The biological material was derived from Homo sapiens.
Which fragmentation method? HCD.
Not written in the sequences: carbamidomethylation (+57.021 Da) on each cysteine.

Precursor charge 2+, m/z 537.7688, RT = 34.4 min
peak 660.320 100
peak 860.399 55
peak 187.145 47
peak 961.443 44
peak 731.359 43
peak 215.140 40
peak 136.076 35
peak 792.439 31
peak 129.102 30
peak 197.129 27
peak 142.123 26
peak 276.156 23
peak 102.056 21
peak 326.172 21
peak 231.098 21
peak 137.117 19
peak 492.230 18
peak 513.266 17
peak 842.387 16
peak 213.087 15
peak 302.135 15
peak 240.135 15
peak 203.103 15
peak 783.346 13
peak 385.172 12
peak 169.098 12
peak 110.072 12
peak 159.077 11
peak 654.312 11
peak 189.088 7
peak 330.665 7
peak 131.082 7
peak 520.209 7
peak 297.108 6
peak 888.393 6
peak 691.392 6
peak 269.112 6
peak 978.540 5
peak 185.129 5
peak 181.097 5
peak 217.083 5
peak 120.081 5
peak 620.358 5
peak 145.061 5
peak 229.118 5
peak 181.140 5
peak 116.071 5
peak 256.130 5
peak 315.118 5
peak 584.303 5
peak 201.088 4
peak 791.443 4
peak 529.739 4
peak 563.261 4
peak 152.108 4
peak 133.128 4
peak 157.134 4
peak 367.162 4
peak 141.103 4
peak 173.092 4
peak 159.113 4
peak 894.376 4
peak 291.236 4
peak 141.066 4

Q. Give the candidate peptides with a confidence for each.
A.
- ITEAPASEKE (confidence 99%)

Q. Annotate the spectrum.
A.
102.056	imm E
131.082	int AS-CO
141.066	int AS-H2O
141.103	int AP-CO
159.077	int AS
169.098	int AP
173.092	int EA-CO
187.145	a2
189.088	int SE-CO
197.129	b2-H2O
201.088	int EA
203.103	int TE-CO
213.087	int TE-H2O
215.140	b2
217.083	int SE
231.098	int TE
240.135	int APA
256.130	int PAS
276.156	y2
302.135	int TEA
326.172	b3-H2O
330.665	y6 2+
385.172	int PASE
492.230	y4
513.266	int PASEK
563.261	y5
660.320	y6
731.359	y7
842.387	y8-H2O
860.399	y8
961.443	y9

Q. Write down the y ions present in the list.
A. y2, y4, y5, y6, y7, y8 and y9.

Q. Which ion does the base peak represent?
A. Assignment for m/z 660.320: y6, i.e. the last 6 residues (PASEKE), charge 1+.